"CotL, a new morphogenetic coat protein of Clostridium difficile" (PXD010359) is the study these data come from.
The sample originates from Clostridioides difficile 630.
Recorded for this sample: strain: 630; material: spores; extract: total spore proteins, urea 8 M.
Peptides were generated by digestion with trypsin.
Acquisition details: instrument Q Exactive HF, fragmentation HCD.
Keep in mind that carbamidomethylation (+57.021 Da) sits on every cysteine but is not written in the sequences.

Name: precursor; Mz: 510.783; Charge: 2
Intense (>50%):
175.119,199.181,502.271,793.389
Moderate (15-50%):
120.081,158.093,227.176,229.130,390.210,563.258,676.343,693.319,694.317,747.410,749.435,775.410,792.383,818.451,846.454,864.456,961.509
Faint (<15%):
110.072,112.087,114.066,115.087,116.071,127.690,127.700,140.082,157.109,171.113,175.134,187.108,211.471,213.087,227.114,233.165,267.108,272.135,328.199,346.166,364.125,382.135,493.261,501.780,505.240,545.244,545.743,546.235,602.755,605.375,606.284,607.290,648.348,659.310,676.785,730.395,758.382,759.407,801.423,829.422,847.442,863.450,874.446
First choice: RDGSFLVAR
Confidence in the match: confident
Modifications: none; Chemical formula: C44H73N15O13; Explained intensity: 53%; Bond coverage: 7 of 8; Stretches of unproven order: G3-S4
What each peak is: 502.271 = precursor-NH3++ | 175.119 = y1 | 775.410 = b7 | 749.435 = y7 | 676.343 = b6 | 864.456 = y8 | 563.258 = b5 | 846.454 = b8 | 120.081 = imm F | 818.451 = a8 | 229.130 = y2-NH3 | 158.093 = y1-NH3 | 648.348 = a6 | 659.310 = b6-NH3 | 157.109 = y1-H2O | 272.135 = b2 | 501.780 = precursor-H2O++ | 112.087 = imm R-NH3 | 758.382 = b7-NH3 | 829.422 = b8-NH3 | 546.235 = b5-NH3 | 545.244 = b5-H2O | 328.199 = y3-NH3 | 605.375 = y5 | 171.113 = internal VA
Likely interfering peptide: LIVSTDASGR, charge 2, m/z 509.78; its peaks: 227.176 = b2 | 390.210 = y4 | 505.240 = y5 | 606.284 = y6 | 693.319 = y7 | 792.383 = y8